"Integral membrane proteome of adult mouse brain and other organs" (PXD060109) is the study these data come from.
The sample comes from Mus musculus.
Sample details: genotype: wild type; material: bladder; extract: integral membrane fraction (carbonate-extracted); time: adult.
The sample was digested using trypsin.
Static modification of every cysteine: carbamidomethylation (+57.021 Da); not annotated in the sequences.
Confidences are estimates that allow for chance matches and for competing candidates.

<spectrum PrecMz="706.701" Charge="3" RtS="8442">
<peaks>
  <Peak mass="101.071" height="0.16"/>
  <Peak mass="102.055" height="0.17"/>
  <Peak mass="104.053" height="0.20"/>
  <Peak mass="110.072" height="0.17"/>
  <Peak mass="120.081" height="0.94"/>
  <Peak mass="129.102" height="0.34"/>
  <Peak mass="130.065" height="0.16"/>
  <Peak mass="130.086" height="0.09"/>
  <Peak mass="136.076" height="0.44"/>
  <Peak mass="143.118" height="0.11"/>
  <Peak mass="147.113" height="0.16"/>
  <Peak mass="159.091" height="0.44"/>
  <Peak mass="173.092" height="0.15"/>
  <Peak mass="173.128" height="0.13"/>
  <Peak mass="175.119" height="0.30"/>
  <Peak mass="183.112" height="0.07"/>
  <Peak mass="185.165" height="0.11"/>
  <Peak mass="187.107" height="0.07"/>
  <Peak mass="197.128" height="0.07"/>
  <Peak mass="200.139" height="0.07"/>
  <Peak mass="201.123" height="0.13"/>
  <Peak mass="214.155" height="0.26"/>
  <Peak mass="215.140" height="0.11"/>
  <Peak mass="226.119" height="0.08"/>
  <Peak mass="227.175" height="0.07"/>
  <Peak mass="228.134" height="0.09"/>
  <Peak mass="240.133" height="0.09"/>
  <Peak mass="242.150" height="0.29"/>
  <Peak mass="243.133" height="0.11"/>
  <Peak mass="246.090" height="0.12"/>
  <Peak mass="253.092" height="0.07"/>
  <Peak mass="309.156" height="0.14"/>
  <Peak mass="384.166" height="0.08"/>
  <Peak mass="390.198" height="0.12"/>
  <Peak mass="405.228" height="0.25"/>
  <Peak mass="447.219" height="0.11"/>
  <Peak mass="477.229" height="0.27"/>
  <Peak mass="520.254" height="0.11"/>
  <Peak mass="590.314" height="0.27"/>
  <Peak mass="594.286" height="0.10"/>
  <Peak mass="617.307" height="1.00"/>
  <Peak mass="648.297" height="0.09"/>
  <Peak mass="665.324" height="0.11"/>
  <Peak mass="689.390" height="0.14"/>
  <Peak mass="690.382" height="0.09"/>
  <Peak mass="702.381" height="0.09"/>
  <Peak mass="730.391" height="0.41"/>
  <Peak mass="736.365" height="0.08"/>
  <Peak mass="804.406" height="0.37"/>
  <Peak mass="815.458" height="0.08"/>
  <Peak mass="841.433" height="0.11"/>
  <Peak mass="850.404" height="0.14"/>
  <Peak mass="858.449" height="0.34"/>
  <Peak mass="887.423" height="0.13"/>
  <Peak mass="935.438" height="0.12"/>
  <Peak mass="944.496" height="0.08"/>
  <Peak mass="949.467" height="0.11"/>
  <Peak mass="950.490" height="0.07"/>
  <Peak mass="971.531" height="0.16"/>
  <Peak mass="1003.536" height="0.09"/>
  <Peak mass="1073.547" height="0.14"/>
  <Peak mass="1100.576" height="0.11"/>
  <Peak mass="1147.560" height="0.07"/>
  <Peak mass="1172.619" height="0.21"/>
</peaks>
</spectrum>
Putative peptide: ISANDFLGSLELQLPDMVR
Estimated probability: 0.99
Mods: none; Share of listed intensity explained: 50%; From protein: Fer-1-like protein 4 (Fer1l4, A3KGK3); Position in protein: 1797-1815; Organism: Mus musculus; Order taken from the database: I1-S2, A3-F6, L7-L10, M17-V18
Ion assignments: 175.119 = y1, 405.228 = y3, 520.254 = y4, 617.307 = y5, 309.156 = y5^2, 730.391 = y6, 858.449 = y7, 971.531 = y8, 1100.576 = y9, 201.123 = b2, 648.297 = b6, 1147.560 = b11, 950.490 = y17-18^2, 183.112 = b2-18, 887.423 = b9-18, 173.128 = a2, 214.155 = int(LQ-28), 215.140 = int(LE-28), 242.150 = int(LQ), 243.133 = int(LE), 101.071 = imm. Q, 102.055 = imm. E, 104.053 = imm. M, 120.081 = imm. F